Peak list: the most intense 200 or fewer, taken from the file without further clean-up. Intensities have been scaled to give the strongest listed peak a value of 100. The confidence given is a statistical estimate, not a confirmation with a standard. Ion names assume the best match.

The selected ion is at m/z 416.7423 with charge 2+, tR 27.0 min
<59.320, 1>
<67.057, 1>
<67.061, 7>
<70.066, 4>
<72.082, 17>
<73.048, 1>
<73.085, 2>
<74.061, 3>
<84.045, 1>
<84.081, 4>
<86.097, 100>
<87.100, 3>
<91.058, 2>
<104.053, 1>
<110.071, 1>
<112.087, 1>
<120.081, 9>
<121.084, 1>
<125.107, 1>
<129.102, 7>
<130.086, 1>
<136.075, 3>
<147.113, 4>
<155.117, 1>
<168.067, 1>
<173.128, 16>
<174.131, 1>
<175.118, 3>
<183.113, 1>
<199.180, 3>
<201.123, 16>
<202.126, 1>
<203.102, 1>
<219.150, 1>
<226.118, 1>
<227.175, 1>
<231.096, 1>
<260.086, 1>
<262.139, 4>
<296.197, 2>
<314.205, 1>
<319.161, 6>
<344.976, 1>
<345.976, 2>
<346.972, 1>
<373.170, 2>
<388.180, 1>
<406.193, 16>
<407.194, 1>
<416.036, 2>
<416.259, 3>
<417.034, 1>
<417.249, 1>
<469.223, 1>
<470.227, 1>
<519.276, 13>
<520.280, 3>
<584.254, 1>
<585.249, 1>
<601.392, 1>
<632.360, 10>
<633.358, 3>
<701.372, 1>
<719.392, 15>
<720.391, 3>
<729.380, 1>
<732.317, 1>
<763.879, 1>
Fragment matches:
y_1 +K: 147.113
y_2 +D: 262.139
y_3 +G: 319.161
y_4 +S: 406.193
y_5 +L: 519.276
y_6 +I: 632.360
y_7 +S: 719.392
b_2 +LS: 201.123
b_3 +I: 314.205
y_1-H2O: 129.102
y_1-NH3: 130.086
y_4-H2O: 388.180
b_2-H2O: 183.113
b_3-H2O: 296.197
a_2: 173.128
int(IL-CO): 199.180
int(IL): 227.175
int(SGD): 260.086
int(LSGD): 373.170
immonium K-NH3: 84.081
immonium L/I: 86.097
immonium L/I isotope: 87.100
a_2 isotope: 174.131
b_2 isotope: 202.126
y_4 isotope: 407.194
y_5 isotope: 520.280
y_6 isotope: 633.358
y_7 isotope: 720.391
What it could be:
1) LSILSGDK - 99%
Modifications: none
Share of listed intensity explained: 74%
Bond coverage: 7 of 7
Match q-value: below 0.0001
Species: Caulobacter vibrioides
Order not fixed by the main ion series: none

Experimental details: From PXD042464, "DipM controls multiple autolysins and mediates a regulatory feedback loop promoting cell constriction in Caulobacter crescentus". Origin (species): Caulobacter vibrioides. The sample: strain: NA1000 derivative; material: cells; extract: anti-FLAG co-immunoprecipitation after formaldehyde crosslinking. The proteins had been digested by trypsin. MS/MS on Q Exactive Plus, fragmentation by HCD.